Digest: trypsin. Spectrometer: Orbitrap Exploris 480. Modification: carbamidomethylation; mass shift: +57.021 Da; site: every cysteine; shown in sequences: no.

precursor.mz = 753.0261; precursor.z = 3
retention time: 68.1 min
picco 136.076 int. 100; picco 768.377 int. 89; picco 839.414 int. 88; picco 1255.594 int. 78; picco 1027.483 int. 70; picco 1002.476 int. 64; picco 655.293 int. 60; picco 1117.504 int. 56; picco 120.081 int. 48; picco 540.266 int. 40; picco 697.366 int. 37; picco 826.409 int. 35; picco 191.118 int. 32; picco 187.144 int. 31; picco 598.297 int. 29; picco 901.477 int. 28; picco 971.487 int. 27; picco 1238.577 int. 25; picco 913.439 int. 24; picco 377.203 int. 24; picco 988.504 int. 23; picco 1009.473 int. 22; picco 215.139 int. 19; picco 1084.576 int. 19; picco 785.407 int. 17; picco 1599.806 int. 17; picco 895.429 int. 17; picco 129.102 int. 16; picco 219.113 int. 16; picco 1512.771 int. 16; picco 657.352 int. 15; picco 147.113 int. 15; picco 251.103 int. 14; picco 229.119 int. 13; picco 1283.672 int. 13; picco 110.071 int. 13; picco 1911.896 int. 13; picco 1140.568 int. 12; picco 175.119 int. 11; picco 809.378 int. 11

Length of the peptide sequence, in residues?
Residues: 19.

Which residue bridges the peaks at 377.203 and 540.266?
It works out to 163.063, which fits tyrosine (Y) (residue mass 163.063).

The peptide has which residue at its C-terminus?
Lysine, symbol K.

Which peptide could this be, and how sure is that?
AFLEHVESNLDYALDYTEK
Reliability: almost certain

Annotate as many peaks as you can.
- imm(H), 110.071
- imm(F), 120.081
- y1-H2O, 129.102
- imm(Y), 136.076
- y1, 147.113
- a2, 191.118
- b2, 219.113
- VE internal, 229.119
- y3, 377.203
- y4, 540.266
- b5, 598.297
- y5, 655.293
- b6, 697.366
- y6, 768.377
- b7, 826.409
- y7, 839.414
- b8-H2O, 895.429
- b8, 913.439
- y8, 1002.476
- b9-H2O, 1009.473
- b9, 1027.483
- y9, 1117.504
- b10, 1140.568
- b11-NH3, 1238.577
- b11, 1255.594

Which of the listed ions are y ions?
y1, y3, y4, y5, y6, y7, y8 and y9.

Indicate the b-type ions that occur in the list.
b2, b5, b6, b7, b8, b9, b10 and b11.

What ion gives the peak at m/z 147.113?
For m/z 147.113, the assignment is y1: the last residue (K), charge 1+.

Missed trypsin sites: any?
None present.